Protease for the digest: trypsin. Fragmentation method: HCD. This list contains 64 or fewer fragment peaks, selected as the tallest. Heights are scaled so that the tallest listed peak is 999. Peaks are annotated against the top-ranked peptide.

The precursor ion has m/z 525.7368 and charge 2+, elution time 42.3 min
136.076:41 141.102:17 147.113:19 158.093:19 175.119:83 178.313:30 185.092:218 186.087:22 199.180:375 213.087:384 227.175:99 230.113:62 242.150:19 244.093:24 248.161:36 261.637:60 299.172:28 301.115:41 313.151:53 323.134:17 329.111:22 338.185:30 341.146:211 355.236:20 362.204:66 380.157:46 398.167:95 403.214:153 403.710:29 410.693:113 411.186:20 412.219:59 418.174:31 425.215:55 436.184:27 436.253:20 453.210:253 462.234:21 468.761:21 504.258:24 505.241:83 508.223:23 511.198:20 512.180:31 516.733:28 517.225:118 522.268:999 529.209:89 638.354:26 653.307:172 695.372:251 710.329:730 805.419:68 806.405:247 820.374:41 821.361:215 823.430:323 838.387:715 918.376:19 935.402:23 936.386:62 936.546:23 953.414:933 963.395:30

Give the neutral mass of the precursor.
A neutral mass of 1049.459 Da follows from (m/z − 1.00728) × 2.

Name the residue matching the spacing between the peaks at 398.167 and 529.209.
The residue matching the gap of 131.042 is methionine (M), residue mass 131.040.

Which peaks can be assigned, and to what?
175.119 [y1+], 338.185 [y2+], 425.215 [y3+], 522.268 [y4+], 261.637 [y4++], 653.307 [y5+], 710.329 [y6+], 838.387 [y7+], 953.414 [y8+], 213.087 [b2+], 341.146 [b3+], 398.167 [b4+], 529.209 [b5+], 158.093 [y1-NH3+], 504.258 [y4-H2O+], 505.241 [y4-NH3+], 820.374 [y7-H2O+], 821.361 [y7-NH3+], 410.693 [y7-H2O++], 411.186 [y7-NH3++], 935.402 [y8-H2O+], 936.386 [y8-NH3+], 323.134 [b3-H2O+], 380.157 [b4-H2O+], 511.198 [b5-H2O+], 512.180 [b5-NH3+], 185.092 [a2+], 313.151 [a3+], 516.733 [parent-H2O++], 517.225 [parent-NH3++], 186.087 [internal QG], 244.093 [internal DQ], 301.115 [internal DQG], 136.076 [imm Y]

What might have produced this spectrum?
PDQGMPSYR - 99%

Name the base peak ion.
m/z 522.268 corresponds to y4+, i.e. the last 4 residues (PSYR), charge 1+.

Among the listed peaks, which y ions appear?
y1, y2, y3, y4, y5, y6, y7 and y8.

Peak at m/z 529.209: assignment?
The identity of the m/z 529.209 peak is b5+: the first 5 residues (PDQGM), charge 1+.